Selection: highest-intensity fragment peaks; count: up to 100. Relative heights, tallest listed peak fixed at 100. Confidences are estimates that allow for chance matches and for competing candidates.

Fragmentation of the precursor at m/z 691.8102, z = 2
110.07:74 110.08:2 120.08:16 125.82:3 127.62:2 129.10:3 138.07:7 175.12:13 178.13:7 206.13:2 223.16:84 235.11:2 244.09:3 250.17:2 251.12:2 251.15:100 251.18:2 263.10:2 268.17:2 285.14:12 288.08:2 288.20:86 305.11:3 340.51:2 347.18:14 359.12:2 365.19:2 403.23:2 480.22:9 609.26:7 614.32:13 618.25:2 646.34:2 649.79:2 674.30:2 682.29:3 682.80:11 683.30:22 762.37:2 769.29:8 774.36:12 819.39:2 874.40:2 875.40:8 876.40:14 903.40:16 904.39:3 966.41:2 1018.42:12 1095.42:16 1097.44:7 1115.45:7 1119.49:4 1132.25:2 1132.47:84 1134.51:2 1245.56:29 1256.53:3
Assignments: 175.12 (y1); 288.20 (y2); 403.23 (y3); 614.32 (y5); 774.36 (y6); 903.40 (y7); 1018.42 (y8); 1132.47 (y9); 1245.56 (y10); 251.15 (b2); 365.19 (b3); 480.22 (b4); 609.26 (b5); 769.29 (b6); 1095.42 (b9); 1115.45 (y9-NH3); 347.18 (b3-H2O); 223.16 (a2); 682.80 (prec-H2O(2+)); 683.30 (prec-NH3(2+)); 359.12 (internal NDE); 110.07 (imm H)
Potential peptides: {"HLNDEC(cam)PNDLR": 0.99}
Molecular formula: C55H87N19O21S
Monoisotopic mass: 1381.6045 Da
Explained intensity: 82%
Backbone bonds with an ion: 9 of 10
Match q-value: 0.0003
From protein: Pathogenesis-related protein 5-like (PSYICH_LOCUS6221, A0A9P0CP84)
Location: 157-167
Organism: Psylliodes chrysocephalus
Neutral mass: 1381.606 Da
Order taken from the database: P7-N8

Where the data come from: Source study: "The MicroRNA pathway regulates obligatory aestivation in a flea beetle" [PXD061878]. Origin (species): Psylliodes chrysocephalus. Sample details: material: whole body, adult females (pool of 4). Proteins were subjected to digestion with trypsin. Mass spectrometer Q Exactive, fragmentation HCD.